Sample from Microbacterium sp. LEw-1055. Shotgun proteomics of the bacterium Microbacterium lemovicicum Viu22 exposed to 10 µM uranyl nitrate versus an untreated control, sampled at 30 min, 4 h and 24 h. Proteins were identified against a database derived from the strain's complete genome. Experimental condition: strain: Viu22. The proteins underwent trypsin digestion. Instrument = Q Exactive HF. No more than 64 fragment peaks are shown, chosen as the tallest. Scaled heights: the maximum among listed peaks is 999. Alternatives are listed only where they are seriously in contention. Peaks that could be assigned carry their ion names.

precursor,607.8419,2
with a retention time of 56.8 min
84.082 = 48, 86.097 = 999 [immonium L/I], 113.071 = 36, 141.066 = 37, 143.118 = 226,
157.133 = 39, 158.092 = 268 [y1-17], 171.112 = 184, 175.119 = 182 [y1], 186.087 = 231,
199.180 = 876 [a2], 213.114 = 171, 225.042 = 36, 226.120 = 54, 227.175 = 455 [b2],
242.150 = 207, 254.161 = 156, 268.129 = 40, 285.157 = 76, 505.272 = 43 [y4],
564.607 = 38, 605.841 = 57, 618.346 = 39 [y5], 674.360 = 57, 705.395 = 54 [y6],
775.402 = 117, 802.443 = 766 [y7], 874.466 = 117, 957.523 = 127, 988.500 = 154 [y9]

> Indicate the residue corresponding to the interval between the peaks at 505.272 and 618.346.
Measured gap 113.074 versus residue mass 113.084: a match to leucine or isoleucine (L/I).

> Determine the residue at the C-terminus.
R, that is, arginine.

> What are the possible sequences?
LLADPSLTQTR
Reliability: 99%

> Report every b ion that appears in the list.
b2.

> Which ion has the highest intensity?
mz=86.097; ion=immonium L/I; description=the immonium ion of leucine or isoleucine

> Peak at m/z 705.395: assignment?
The peak at m/z 705.395 is the ion y6, which here means the last 6 residues (SLTQTR), charge 1+.

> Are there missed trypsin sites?
No site was missed.